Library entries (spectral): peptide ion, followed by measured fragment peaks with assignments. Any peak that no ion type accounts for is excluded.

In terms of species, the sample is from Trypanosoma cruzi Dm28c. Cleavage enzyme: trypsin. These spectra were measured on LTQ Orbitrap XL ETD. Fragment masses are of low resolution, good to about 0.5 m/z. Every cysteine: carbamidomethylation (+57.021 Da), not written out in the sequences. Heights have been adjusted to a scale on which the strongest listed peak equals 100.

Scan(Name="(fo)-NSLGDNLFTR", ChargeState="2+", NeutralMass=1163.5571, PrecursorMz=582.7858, msms=[(212.1, 7, "b2-H2O"), (230.0, 6, "b2"), (276.0, 17, "y2"), (315.1, 6, "a3"), (325.1, 16, "b3-H2O"), (343.0, 15, "b3"), (400.1, 5, "b4"), (405.2, 6, "y3-H2O"), (423.2, 40, "y3"), (424.2, 12, "y3 13C"), (468.3, 21, "y8++"), (497.2, 5, "b5-H2O"), (498.2, 9, "b5-NH3"), (511.8, 5, "y9++"), (515.3, 5, "b5"), (519.2, 6, "y4-NH3"), (536.3, 18, "y4"), (650.3, 17, "y5"), (651.3, 6, "y5 13C"), (724.2, 9, "b7-H2O"), (742.2, 36, "b7"), (743.3, 8, "b7 13C"), (748.4, 8, "y6-NH3"), (765.3, 20, "y6"), (766.5, 5, "y6 13C"), (804.3, 14, "y7-H2O"), (805.3, 16, "y7-NH3"), (822.4, 100, "y7"), (823.3, 30, "y7 13C"), (872.4, 5, "b8-NH3"), (889.3, 15, "b8"), (935.4, 16, "y8"), (936.5, 6, "y8 13C"), (990.5, 8, "b9")])
Confidence: good